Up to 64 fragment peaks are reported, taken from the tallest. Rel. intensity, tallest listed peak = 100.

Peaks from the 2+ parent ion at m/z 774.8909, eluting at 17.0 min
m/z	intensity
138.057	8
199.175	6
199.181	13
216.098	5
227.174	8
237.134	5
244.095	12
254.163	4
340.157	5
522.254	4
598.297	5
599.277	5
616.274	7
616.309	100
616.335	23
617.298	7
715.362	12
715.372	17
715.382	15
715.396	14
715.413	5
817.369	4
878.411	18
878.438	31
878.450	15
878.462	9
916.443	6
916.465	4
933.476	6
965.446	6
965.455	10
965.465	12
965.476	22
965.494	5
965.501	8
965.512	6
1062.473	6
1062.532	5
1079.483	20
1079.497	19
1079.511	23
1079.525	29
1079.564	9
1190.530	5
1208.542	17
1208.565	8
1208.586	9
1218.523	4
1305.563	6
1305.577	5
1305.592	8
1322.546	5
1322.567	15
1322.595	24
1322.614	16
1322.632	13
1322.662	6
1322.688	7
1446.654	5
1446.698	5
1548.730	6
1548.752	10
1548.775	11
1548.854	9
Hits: {"LLNENSYVPREAGS": 0.99}
Molecular formula: C66H105N19O24
Mass error: +6.0 ppm
Explained intensity: 39%
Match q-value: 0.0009
Protein's organism: Homo sapiens
Residues whose order the peaks leave open: P9-S14
Fragment assignments: 616.309 y6, 878.438 y8, 1322.595 y12, 1079.511 y10, 715.372 y7, 199.181 a2, 965.465 y9, 1548.775 parent, 227.174 b2, 1208.565 y11, 1062.473 y10-NH3, 933.476 b8, 916.443 b8-NH3, 216.098 y3-H2O, 1190.530 y11-H2O, 598.297 y6-H2O, 1305.577 y12-NH3, 599.277 y6-NH3, 817.369 b7-NH3

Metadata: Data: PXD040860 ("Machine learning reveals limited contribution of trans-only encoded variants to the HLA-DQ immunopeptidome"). The sample under study is from Homo sapiens. Sample details: run type: fraction series; strain: IHW09100; material: HLA-homozygous B lymphoblastoid cells; medium: RPMI with 15% fetal bovine serum and sodium pyruvate; extract: HLA-DQ-bound peptides (SPVL3 antibody affinity eluate); fraction: RP-HPLC fraction 19. The samples were not digested with a protease. Acquired on TripleTOF 5600.